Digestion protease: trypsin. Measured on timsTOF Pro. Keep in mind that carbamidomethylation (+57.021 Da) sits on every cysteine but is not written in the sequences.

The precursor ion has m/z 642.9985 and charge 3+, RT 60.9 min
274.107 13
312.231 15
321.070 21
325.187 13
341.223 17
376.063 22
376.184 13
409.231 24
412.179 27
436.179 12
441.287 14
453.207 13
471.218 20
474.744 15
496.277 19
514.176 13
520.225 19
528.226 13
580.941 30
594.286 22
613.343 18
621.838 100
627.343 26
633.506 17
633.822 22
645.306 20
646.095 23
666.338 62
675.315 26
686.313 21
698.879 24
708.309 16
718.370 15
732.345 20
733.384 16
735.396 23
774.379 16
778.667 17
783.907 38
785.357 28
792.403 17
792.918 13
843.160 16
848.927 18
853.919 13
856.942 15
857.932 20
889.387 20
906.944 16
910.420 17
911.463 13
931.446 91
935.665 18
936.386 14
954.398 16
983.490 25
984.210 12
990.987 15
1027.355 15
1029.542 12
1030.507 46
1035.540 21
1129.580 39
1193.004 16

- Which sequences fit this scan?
  DVENNILVVAQGHEHPR
Match confidence: firm

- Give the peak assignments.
  409.231 -> y3 | 471.218 -> int. ENNI | 621.838 -> y11++ | 732.345 -> y6 | 735.396 -> y13++ | 783.907 -> y14-NH3++ | 856.942 -> y15++ | 931.446 -> y8 | 1030.507 -> y9 | 1129.580 -> y10

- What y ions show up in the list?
  y3, y6, y8, y9, y10, y11, y13 and y15.

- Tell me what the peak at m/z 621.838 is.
  For m/z 621.838, the assignment is y11++: the last 11 residues (LVVAQGHEHPR), charge 2+.